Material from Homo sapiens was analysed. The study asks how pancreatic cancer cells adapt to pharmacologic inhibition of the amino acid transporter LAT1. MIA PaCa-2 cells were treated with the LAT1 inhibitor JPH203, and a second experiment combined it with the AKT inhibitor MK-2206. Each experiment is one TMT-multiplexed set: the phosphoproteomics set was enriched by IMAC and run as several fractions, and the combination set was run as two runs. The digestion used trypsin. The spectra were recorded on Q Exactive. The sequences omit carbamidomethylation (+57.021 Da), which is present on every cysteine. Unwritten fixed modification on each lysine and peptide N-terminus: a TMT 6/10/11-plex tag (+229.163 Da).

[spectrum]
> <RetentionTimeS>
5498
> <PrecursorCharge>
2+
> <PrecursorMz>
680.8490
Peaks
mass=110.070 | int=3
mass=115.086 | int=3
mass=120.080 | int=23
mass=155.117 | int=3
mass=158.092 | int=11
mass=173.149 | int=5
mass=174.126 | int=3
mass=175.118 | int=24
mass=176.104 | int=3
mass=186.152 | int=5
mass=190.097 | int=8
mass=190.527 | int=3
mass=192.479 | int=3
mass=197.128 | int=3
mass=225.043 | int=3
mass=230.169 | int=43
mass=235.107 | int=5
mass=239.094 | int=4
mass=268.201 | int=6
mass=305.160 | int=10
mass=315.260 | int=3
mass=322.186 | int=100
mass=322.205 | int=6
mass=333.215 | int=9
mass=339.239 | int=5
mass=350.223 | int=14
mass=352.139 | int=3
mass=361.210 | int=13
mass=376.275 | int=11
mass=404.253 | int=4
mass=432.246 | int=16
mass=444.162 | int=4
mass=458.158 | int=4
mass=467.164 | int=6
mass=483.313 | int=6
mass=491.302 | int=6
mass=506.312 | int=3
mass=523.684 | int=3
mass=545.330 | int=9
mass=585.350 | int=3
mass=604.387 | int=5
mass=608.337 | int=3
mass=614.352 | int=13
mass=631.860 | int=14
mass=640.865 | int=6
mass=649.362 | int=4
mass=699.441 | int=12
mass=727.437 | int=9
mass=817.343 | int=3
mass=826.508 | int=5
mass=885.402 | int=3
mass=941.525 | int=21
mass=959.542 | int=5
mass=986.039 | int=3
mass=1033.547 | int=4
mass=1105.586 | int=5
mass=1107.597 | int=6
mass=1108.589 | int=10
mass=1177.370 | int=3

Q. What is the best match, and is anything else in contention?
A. {"MALS(+79.97)IVDFR": 0.99}

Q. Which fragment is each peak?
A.
y2 322.186
whole tag 230.169
y1 175.118
immonium F 120.080
b7-H3PO4 941.525
b2 432.246
prec-H3PO4^2 631.860
b1 361.210
b4-H3PO4 614.352
y1-NH3 158.092
y2-NH3 305.160
b5-H3PO4 727.437
b3 545.330
a1 333.215
b6-H3PO4 826.508
a2 404.253
y5 649.362

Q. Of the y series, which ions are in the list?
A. y1, y2 and y5.

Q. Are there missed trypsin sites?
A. Count: 0.